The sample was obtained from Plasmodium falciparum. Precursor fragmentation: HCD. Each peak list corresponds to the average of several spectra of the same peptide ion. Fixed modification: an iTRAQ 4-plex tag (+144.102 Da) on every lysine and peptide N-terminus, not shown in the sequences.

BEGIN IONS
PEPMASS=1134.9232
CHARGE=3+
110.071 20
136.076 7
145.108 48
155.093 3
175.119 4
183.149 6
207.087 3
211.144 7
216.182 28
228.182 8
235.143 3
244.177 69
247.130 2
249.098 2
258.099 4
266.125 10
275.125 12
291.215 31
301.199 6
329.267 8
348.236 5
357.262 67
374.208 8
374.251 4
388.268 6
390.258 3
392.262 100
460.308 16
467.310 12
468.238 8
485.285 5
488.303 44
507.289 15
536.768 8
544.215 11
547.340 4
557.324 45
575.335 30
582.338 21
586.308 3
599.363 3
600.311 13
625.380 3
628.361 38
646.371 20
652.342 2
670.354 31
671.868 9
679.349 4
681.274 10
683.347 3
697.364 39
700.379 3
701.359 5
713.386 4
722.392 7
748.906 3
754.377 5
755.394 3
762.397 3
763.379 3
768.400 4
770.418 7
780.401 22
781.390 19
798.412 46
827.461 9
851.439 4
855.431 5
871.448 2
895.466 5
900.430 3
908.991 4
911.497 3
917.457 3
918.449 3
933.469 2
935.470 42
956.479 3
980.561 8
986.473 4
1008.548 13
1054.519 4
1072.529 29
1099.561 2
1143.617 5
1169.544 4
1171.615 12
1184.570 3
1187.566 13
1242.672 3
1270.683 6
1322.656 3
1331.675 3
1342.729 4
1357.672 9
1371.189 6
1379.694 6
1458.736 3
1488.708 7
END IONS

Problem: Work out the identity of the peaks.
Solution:
immonium H	110.071
immonium Y	136.076
cleaved tag	145.108
PI-CO internal	183.149
PI internal	211.144
a1	216.182
b1	244.177
HH-CO internal	247.130
HQ internal	266.125
HH internal	275.125
y1	291.215
a2	329.267
b2	357.262
PIY internal	374.208
y2-H2O	374.251
y2	392.262
a3	460.308
PPK internal	467.310
y6 2+	468.238
PKD internal	485.285
b3	488.303
y3	507.289
y7 2+	536.768
HQYD internal	544.215
a4	547.340
b4-H2O	557.324
b4	575.335
PPKD internal	582.338
PKDD internal	600.311
b5-H2O	628.361
b5	646.371
y4-H2O	652.342
y4	670.354
b10 2+	671.868
PPKDD internal	697.364
PKDDT internal	701.359
b11-H2O 2+	713.386
b11 2+	722.392
y5-H2O	780.401
y5-NH3	781.390
y5	798.412
b13 2+	827.461
b14 2+	908.991
y6-H2O	917.457
y6-NH3	918.449
y6	935.470
y7-H2O	1054.519
y7	1072.529
y8-NH3	1169.544
b10	1342.729

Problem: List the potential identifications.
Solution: VIMSAPPKDDTPIYVMGINHHQYDTK (secure, 99%)

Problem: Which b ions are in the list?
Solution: b1, b2, b3, b4, b5, b10, b11, b13 and b14.

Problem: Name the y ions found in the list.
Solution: y1, y2, y3, y4, y5, y6 and y7.

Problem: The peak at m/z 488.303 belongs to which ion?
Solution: m/z 488.303 corresponds to b3, i.e. the first 3 residues (VIM), charge 1+.